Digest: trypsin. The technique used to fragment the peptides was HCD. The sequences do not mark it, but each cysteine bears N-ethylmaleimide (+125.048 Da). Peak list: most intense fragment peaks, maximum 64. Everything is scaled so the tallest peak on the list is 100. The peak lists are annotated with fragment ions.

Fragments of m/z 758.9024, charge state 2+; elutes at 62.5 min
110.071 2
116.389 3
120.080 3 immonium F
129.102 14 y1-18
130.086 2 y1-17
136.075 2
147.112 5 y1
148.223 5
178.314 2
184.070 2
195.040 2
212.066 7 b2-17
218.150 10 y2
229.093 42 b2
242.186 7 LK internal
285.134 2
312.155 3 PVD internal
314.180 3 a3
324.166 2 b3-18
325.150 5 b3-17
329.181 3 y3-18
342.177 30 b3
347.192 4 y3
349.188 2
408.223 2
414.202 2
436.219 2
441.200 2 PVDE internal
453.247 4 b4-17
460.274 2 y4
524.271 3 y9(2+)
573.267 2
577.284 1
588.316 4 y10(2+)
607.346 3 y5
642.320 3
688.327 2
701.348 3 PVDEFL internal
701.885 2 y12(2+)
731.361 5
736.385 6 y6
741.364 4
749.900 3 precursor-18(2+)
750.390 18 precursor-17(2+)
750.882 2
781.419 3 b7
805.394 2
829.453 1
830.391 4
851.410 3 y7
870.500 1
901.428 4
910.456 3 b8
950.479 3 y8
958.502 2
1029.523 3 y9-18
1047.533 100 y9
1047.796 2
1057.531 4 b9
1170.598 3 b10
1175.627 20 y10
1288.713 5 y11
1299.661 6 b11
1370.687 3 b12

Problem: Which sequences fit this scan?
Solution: NNLKPVDEFLEAK (firm, 99%)

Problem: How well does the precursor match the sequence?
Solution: Theory gives m/z 758.9039; the error is then -2.0 ppm.

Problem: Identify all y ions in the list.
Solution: y1, y2, y3, y4, y5, y6, y7, y8, y9, y10, y11 and y12.

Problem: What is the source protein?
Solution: 5-methyltetrahydropteroyltriglutamate--homocysteine S-methyltransferase (Rt10032_c10g4171, A0A511KL18, Rhodotorula toruloides), residues 137 to 149; number of other genes with the same peptide: 3.

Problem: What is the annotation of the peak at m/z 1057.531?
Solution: The identity of the m/z 1057.531 peak is b9: the first 9 residues (NNLKPVDEF), charge 1+.